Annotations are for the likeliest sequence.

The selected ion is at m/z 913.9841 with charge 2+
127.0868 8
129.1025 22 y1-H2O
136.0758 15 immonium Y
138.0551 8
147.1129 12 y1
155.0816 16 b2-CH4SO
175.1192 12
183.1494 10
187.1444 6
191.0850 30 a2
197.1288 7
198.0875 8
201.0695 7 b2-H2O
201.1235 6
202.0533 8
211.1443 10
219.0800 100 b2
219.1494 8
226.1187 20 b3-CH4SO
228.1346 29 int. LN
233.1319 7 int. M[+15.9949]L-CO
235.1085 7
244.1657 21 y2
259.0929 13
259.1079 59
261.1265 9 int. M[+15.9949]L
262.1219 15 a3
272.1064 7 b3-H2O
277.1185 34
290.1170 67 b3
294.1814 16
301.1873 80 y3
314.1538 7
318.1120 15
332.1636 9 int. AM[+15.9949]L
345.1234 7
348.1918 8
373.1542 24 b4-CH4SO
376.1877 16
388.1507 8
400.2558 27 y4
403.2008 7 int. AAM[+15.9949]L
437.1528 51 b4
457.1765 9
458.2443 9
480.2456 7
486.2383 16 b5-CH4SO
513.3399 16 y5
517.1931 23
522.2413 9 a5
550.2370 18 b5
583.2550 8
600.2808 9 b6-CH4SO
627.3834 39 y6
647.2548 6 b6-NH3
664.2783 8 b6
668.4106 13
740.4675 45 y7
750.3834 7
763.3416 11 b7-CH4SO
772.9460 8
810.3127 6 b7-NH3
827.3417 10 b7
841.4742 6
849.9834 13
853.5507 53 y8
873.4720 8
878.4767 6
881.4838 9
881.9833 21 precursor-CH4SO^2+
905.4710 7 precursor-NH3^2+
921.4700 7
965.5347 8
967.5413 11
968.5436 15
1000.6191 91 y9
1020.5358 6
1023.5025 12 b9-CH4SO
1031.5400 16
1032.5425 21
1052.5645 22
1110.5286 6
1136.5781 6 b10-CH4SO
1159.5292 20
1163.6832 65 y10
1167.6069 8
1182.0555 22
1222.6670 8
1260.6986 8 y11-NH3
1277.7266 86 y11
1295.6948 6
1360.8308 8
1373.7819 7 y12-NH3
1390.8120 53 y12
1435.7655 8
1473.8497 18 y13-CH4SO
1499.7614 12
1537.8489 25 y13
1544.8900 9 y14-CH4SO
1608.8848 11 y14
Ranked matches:
1. M[+15.9949]AAM[+15.9949]LNYFLLNLVGPK - confident, 99%
Formula: C84H135N19O22S2
Monoisotopic mass: 1825.9470 Da
Precursor error: +3.6 ppm
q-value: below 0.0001
Protein match: Ubiquitin conjugation factor E4 A (Ube4A, Q9U4F8)
Location: 805-820
Species: Drosophila melanogaster
Order not fixed by the main ion series: M1-A2

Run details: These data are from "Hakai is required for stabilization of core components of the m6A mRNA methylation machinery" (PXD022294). Sample organism: Drosophila melanogaster. Sample conditions: strain: S2R+; material: cells; genotype: control knockdown (lacZ dsRNA). The peptides come from proteins digested with trypsin. Measured on Q Exactive Plus (HCD).